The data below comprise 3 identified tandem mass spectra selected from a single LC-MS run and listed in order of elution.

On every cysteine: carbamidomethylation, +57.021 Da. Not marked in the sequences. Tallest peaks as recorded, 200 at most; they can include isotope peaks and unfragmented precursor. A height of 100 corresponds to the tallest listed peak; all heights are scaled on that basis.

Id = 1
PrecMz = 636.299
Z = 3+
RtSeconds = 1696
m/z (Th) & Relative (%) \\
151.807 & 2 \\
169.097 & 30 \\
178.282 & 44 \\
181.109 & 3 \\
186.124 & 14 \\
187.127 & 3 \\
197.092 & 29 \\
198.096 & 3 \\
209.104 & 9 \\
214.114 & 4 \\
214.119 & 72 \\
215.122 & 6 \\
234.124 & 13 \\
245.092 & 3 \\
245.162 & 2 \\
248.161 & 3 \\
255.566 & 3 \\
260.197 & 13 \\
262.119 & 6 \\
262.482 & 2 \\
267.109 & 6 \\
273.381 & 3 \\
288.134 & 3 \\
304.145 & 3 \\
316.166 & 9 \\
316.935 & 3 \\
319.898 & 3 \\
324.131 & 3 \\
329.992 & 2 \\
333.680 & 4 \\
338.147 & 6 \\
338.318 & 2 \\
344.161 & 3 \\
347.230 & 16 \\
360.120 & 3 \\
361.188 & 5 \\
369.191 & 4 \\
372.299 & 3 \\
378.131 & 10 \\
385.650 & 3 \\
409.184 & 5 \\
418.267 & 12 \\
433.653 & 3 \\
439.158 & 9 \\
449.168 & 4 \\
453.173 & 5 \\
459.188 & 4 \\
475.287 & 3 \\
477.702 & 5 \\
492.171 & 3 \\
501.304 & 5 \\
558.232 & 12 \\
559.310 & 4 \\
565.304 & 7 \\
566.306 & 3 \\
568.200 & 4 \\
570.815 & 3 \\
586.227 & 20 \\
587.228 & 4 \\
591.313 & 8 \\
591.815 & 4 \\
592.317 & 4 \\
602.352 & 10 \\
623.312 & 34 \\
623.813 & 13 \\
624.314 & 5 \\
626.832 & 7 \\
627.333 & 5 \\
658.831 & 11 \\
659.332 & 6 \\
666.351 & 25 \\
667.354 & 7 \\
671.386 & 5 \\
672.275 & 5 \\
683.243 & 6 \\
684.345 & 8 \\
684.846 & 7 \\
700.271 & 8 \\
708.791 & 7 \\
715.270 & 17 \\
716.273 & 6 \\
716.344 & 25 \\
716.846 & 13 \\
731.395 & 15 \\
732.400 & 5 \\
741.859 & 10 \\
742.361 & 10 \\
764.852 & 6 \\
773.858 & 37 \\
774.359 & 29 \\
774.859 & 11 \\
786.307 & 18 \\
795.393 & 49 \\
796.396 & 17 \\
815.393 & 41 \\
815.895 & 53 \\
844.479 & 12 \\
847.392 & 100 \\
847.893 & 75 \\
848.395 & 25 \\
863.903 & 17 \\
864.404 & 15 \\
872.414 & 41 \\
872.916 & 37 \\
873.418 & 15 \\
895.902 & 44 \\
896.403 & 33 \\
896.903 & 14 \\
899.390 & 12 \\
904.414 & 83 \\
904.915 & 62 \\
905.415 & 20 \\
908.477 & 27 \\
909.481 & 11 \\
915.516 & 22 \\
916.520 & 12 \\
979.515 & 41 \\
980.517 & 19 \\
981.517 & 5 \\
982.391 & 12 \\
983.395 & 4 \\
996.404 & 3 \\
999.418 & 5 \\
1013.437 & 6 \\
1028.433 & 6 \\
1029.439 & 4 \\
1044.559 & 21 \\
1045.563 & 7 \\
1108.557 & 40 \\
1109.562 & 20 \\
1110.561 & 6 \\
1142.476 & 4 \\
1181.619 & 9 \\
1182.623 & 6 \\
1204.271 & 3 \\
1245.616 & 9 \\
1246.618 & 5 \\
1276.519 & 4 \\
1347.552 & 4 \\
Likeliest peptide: VNFDDAHEAIETM(ox)ASIK
P(correct): 99%
Close rivals: none
Elemental formula: C81H127N21O30S | Intensity explained: 82% | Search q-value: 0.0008 | Residues whose order the peaks leave open: I16-K17
Interpreted peaks: 260.197 [y2 +IK], 347.230 [y3 +S], 418.267 [y4 +A], 565.304 [y5 +M(ox)], 666.351 [y6 +T], 333.680 [y6^2], 795.393 [y7 +E], 908.477 [y8 +I], 979.515 [y9 +A], 1108.557 [y10 +E], 1245.616 [y11 +H], 623.312 [y11^2], 658.831 [y12^2 +A], 716.344 [y13^2 +D], 773.858 [y14^2 +D], 847.392 [y15^2 +F], 904.414 [y16^2 +N], 214.119 [b2 +VN], 361.188 [b3 +F], 999.418 [b9], 501.304 [y5-CH4SO], 602.352 [y6-CH4SO], 731.395 [y7-CH4SO], 844.479 [y8-CH4SO], 915.516 [y9-CH4SO], 1044.559 [y10-CH4SO], 1181.619 [y11-CH4SO], 591.313 [y11-CH4SO^2], 626.832 [y12-CH4SO^2], 684.345 [y13-CH4SO^2], 741.859 [y14-CH4SO^2], 764.852 [y14-H2O^2], 815.393 [y15-CH4SO^2], 872.414 [y16-CH4SO^2], 895.902 [y16-NH3^2], 197.092 [b2-NH3], 344.161 [b3-NH3], 459.188 [b4-NH3], 982.391 [b9-NH3], 186.124 [a2], 181.109 [AH-CO internal], 209.104 [AH internal], 234.124 [NF-CO internal], 262.119 [NF internal], 267.109 [HE internal], 324.131 [DAH internal], 338.147 [AHE internal], 378.131 [FDD internal], 409.184 [AHEA internal], 439.158 [DDAH internal], 449.168 [FDDA internal], 453.173 [DAHE internal], 492.171 [NFDD internal], 187.127 [a2 13C], 198.096 [b2-NH3 13C], 215.122 [b2 13C], 566.306 [y5 13C], 591.815 [y11-CH4SO^2 13C], 592.317 [y11-CH4SO^2 13C2], 623.813 [y11^2 13C], 624.314 [y11^2 13C2], 627.333 [y12-CH4SO^2 13C], 659.332 [y12^2 13C], 667.354 [y6 13C], 684.846 [y13-CH4SO^2 13C], 716.846 [y13^2 13C], 732.400 [y7-CH4SO 13C], 742.361 [y14-CH4SO^2 13C], 774.359 [y14^2 13C], 774.859 [y14^2 13C2], 796.396 [y7 13C], 815.895 [y15-CH4SO^2 13C], 847.893 [y15^2 13C], 848.395 [y15^2 13C2], 872.916 [y16-CH4SO^2 13C], 873.418 [y16-CH4SO^2 13C2], 896.403 [y16-NH3^2 13C], 896.903 [y16-NH3^2 13C2], 904.915 [y16^2 13C], 905.415 [y16^2 13C2], 909.481 [y8 13C], 916.520 [y9-CH4SO 13C], 980.517 [y9 13C], 981.517 [y9 13C2], 983.395 [b9-NH3 13C], 1045.563 [y10-CH4SO 13C], 1109.562 [y10 13C], 1110.561 [y10 13C2], 1182.623 [y11-CH4SO 13C], 1246.618 [y11 13C]

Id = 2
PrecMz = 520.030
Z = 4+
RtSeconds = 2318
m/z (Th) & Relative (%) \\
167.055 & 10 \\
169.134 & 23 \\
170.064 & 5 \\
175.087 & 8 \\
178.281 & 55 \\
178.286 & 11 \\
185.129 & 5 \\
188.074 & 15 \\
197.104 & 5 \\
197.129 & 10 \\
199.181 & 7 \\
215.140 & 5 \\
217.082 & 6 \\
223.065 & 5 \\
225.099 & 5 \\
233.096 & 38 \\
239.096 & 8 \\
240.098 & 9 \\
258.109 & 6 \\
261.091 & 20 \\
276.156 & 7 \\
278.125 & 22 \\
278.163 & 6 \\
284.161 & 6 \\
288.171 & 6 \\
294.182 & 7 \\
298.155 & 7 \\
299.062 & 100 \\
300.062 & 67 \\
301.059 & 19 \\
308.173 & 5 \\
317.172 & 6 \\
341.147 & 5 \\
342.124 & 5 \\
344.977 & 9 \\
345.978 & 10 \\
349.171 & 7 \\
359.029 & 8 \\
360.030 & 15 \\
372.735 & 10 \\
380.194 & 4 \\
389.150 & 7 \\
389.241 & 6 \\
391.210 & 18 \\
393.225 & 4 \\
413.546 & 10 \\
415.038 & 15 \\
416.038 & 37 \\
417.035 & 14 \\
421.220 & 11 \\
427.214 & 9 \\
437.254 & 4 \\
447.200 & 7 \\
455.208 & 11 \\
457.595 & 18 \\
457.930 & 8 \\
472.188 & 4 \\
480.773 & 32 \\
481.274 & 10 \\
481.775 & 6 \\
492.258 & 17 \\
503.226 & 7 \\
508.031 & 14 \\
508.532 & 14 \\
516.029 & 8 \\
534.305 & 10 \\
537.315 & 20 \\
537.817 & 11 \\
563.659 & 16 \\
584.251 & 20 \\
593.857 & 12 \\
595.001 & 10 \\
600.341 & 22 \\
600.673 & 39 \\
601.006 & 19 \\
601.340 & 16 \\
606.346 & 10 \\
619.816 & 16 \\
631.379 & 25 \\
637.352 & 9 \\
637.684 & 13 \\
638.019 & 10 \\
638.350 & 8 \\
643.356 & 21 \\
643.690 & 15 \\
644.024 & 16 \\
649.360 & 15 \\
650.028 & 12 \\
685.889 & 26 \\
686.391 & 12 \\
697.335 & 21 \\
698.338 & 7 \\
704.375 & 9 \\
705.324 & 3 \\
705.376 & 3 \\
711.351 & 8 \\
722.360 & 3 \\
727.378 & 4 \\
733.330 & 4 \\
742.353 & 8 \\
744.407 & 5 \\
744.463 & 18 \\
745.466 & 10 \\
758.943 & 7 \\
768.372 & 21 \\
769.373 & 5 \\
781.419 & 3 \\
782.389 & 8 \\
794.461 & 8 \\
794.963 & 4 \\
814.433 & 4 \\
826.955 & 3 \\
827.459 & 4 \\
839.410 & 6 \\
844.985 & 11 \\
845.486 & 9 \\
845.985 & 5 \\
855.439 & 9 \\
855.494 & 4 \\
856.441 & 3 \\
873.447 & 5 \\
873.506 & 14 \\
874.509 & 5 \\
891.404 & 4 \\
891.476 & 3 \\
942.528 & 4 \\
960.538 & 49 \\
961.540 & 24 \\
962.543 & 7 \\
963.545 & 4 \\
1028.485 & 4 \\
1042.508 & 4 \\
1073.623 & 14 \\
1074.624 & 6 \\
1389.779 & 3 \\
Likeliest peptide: MEQTAKW(ox)LLSELNKLEK
P(correct): 99%
Close rivals: none
Elemental formula: C92H153N23O29S | Intensity explained: 30% | Residues whose order the peaks leave open: K6-W7, N13-K14, E16-K17
Interpreted peaks: 276.156 [y2 +EK], 389.241 [y3 +L], 631.379 [y5 +NK], 744.463 [y6 +L], 372.735 [y6^2], 873.506 [y7 +E], 437.254 [y7^2], 960.538 [y8 +S], 480.773 [y8^2], 1073.623 [y9 +L], 537.315 [y9^2], 593.857 [y10^2 +L], 758.943 [y12^2 +KW(ox)], 794.461 [y13^2 +A], 844.985 [y14^2 +T], 563.659 [y14^3], 606.346 [y15^3 +Q], 649.360 [y16^3 +E], 261.091 [b2 +ME], 389.150 [b3 +Q], 891.404 [b7], 855.494 [y7-H2O], 942.528 [y8-H2O], 685.889 [y11-H2O^2], 472.188 [b4-H2O], 233.096 [a2], 481.274 [y8^2 13C], 481.775 [y8^2 13C2], 537.817 [y9^2 13C], 686.391 [y11-H2O^2 13C], 745.466 [y6 13C], 794.963 [y13^2 13C], 845.486 [y14^2 13C], 845.985 [y14^2 13C2], 874.509 [y7 13C], 961.540 [y8 13C], 962.543 [y8 13C2], 963.545 [y8 13C3], 1074.624 [y9 13C]

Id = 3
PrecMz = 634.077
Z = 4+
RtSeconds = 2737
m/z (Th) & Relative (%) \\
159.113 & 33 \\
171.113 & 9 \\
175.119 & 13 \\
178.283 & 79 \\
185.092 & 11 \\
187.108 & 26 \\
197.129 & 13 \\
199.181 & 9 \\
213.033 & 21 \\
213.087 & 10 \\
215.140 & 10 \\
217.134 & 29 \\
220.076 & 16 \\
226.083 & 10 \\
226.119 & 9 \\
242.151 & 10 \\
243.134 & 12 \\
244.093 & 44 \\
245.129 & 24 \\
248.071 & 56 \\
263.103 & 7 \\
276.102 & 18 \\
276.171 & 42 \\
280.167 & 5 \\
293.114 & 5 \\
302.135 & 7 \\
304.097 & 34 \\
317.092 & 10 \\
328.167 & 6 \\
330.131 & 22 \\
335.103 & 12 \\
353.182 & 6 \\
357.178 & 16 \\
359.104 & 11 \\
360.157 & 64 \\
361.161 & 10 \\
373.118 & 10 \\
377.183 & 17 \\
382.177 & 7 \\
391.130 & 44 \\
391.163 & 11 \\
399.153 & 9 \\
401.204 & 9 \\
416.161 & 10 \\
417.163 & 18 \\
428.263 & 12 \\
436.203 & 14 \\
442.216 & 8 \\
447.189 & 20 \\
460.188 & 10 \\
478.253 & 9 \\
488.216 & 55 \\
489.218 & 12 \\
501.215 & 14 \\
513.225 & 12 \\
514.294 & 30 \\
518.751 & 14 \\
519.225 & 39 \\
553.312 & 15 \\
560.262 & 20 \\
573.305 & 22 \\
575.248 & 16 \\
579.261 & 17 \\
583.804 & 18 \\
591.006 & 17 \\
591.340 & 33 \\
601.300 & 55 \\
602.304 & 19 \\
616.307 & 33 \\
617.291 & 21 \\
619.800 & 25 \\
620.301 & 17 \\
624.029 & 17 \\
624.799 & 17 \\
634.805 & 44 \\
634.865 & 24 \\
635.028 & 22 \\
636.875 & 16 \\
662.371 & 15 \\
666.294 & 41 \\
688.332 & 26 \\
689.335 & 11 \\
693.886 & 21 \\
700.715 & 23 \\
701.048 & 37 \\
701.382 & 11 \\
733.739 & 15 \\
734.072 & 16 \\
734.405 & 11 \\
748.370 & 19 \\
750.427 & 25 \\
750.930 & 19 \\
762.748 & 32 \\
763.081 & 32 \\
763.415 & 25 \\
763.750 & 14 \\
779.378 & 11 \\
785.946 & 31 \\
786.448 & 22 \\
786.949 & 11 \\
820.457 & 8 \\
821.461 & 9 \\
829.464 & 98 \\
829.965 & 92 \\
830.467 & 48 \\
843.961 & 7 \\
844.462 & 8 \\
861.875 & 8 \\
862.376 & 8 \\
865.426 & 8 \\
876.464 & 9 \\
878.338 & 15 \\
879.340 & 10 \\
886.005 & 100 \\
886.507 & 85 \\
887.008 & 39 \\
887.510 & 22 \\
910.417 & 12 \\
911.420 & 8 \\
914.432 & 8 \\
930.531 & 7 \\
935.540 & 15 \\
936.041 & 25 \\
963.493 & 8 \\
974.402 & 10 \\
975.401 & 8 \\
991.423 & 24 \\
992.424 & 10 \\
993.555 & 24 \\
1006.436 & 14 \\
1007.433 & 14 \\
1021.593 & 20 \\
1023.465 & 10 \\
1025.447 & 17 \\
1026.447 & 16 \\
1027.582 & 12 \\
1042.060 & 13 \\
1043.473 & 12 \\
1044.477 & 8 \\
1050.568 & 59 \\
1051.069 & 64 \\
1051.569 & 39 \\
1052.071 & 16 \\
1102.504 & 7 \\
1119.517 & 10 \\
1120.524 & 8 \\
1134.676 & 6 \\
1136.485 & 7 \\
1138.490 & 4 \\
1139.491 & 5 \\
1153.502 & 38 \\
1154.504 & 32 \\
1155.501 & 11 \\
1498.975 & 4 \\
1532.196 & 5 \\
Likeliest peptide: SCSVDDVLSALDHIGHSALKGPVR
P(correct): 99%
Close rivals: none
Elemental formula: C107H177N33O36S | Intensity explained: 42% | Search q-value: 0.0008 | Residues whose order the peaks leave open: S1-C2, D12-H13, G15-K20, G21-V23
Interpreted peaks: 175.119 [y1 +R], 428.263 [y4 +GPV], 1021.593 [y10], 1134.676 [y11 +I], 693.886 [y13^2 +DH], 750.427 [y14^2 +L], 785.946 [y15^2 +A], 829.464 [y16^2 +S], 553.312 [y16^3], 886.005 [y17^2 +L], 591.006 [y17^3], 935.540 [y18^2 +V], 624.029 [y18^3], 662.371 [y19^3 +D], 1050.568 [y20^2 +D], 700.715 [y20^3], 733.739 [y21^3 +V], 762.748 [y22^3 +S], 248.071 [b2 +SC], 335.103 [b3 +S], 820.457 [y16-H2O^2], 1042.060 [y20-NH3^2], 317.092 [b3-H2O], 416.161 [b4-H2O], 220.076 [a2], 302.135 [SVD internal], 330.131 [VDD internal], 417.163 [SVDD internal], 591.340 [y17^3 13C], 701.048 [y20^3 13C], 701.382 [y20^3 13C2], 734.072 [y21^3 13C], 734.405 [y21^3 13C2], 750.930 [y14^2 13C], 763.081 [y22^3 13C], 763.415 [y22^3 13C2], 763.750 [y22^3 13C3], 786.448 [y15^2 13C], 786.949 [y15^2 13C2], 829.965 [y16^2 13C], 830.467 [y16^2 13C2], 886.507 [y17^2 13C], 887.008 [y17^2 13C2], 887.510 [y17^2 13C3], 936.041 [y18^2 13C], 1051.069 [y20^2 13C], 1051.569 [y20^2 13C2], 1052.071 [y20^2 13C3]

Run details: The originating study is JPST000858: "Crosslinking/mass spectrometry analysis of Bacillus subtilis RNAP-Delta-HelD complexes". Sulfo-SDA photo-crosslinking, SDS-PAGE band excision, in-gel digestion, StageTip desalting; 10% injected directly, 90% SEC-fractionated (Superdex Peptide); C18 nanoLC, Orbitrap Fusion Lumos DDA, HCD, charge 3-7+. Sample conditions: organism: Bacillus subtilis; material: purified RNA polymerase complex; genotype: RNAP from helD and rpoE (delta) deletion strain; treatment: HelD added; extract: SEC-enriched crosslinked peptides; fraction: SEC fraction 7. Enzymatic digestion was performed using trypsin. The experiment used Orbitrap Fusion Lumos as its mass spectrometer.